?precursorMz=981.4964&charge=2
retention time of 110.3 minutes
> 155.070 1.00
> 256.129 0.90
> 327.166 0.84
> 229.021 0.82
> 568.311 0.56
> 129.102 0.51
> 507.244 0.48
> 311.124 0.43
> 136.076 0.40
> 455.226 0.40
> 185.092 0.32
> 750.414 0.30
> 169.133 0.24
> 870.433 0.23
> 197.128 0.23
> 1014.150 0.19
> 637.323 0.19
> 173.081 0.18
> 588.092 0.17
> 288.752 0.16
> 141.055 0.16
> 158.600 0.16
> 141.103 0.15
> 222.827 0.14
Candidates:
* [+42.0106]-AAAAQLSLTQLSSGNPVYE (90%)
Modified residues: acetylation on the N-terminus
Monoisotopic mass: 1960.9742 Da
Error: +2.1 ppm
Matched intensity: 58%
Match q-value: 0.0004
Protein: Epidermal growth factor receptor substrate 15 (EPS15, P42566)
Location: 2-20
Measured neutral mass: 1960.978 Da
Assigned peaks:
ion	m/z
imm. Y	136.076
internal PV-CO	169.133
b_2	185.092
internal PV	197.128
b_3	256.129
y_2	311.124
b_4	327.166
b_5	455.226
y_4	507.244
b_6	568.311
b_7-H2O	637.323
b_8-H2O	750.414

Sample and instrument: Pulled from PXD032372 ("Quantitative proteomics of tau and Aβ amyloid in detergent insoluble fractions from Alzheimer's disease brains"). The sample was obtained from Homo sapiens. The sample: material: frontal cortex; clinical group: Alzheimer's disease. Protease used: Lys-N. The fragmentation method was HCD, and the measurements were made on Orbitrap Eclipse.